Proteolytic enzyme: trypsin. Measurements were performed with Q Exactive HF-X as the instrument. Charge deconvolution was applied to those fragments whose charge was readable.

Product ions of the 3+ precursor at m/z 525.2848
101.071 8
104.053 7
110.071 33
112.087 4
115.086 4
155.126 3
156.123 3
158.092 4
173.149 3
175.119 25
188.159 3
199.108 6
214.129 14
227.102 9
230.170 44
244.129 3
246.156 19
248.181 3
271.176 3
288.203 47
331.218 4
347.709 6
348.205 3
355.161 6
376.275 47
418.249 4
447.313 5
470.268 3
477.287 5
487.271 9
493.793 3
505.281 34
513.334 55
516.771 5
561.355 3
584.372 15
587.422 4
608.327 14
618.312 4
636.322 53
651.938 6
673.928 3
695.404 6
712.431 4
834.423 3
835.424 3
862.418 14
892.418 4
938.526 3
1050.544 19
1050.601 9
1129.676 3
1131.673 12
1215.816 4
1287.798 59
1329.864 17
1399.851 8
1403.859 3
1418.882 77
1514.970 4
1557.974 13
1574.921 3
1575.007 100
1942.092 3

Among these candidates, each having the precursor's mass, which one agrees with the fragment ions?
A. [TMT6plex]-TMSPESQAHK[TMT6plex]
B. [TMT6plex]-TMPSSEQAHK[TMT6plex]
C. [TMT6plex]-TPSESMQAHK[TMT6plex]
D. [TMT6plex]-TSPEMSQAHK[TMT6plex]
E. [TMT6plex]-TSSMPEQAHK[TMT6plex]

E - [TMT6plex]-TSSMPEQAHK[TMT6plex]. The number of matched b and y ions is 6 for A, 6 for B, 6 for C, 7 for D and 10 for E.

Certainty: 0.99
Assignments: 376.275 (y_1) | 513.334 (y_2) | 584.372 (y_3) | 712.431 (y_4) | 938.526 (y_6) | 331.218 (b_1) | 418.249 (b_2) | 505.281 (b_3) | 636.322 (b_4) | 862.418 (b_6) | 695.404 (y_4-NH3) | 348.205 (y_4-NH3^2) | 487.271 (b_3-H2O) | 618.312 (b_4-H2O) | 477.287 (a_3) | 608.327 (a_4) | 834.423 (a_6) | 355.161 (int. PEQ) | 101.071 (imm Q) | 104.053 (imm M) | 110.071 (imm H) | 230.170 (cleaved tag) | 835.424 (a_6 iso1)